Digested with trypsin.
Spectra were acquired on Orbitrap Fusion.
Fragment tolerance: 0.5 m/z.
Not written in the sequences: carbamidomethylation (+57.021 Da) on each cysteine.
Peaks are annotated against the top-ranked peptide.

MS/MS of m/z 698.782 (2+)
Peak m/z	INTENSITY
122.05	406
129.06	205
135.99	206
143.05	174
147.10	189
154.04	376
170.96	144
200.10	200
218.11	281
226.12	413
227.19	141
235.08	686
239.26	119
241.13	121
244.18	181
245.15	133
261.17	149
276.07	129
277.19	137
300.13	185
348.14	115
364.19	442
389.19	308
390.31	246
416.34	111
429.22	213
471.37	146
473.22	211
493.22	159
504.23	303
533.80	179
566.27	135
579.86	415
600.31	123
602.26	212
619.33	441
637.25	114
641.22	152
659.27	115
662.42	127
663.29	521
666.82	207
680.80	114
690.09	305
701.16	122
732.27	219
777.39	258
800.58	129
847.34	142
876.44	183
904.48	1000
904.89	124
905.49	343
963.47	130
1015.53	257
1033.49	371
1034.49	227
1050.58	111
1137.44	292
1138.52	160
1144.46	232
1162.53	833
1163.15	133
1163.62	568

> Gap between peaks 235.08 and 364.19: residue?
Observed 129.11, residue mass 129.04, matched to glutamate (E).

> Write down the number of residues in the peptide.
Residue count: 13.

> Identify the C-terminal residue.
K, lysine.

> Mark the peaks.
147.10 (y1 +K); 218.11 (y2 +A); 389.19 (y4 +GN); 504.23 (y5 +D); 619.33 (y6 +D); 732.27 (y7 +I); 847.34 (y8 +D); 904.48 (y9 +G); 1033.49 (y10 +E); 1162.53 (y11 +E); 235.08 (b2 +SM(ox)); 364.19 (b3 +E); 493.22 (b4 +E); 129.06 (y1-H2O); 200.10 (y2-H2O); 602.26 (y6-NH3); 1144.46 (y11-H2O); 637.25 (a6); 690.09 (prec-H2O 2+); 1034.49 (y10 iso1)

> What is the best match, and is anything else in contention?
SM(ox)EEGDIDDGNAK
Reliability: 99%

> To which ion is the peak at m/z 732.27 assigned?
The peak at m/z 732.27 is the ion y7, which here means the last 7 residues (IDDGNAK), charge 1+.

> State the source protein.
Vinylacetyl-CoA Delta-isomerase (Nmar_0207, A9A1Y2), residues 243 to 255.

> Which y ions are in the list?
y1, y2, y4, y5, y6, y7, y8, y9, y10 and y11.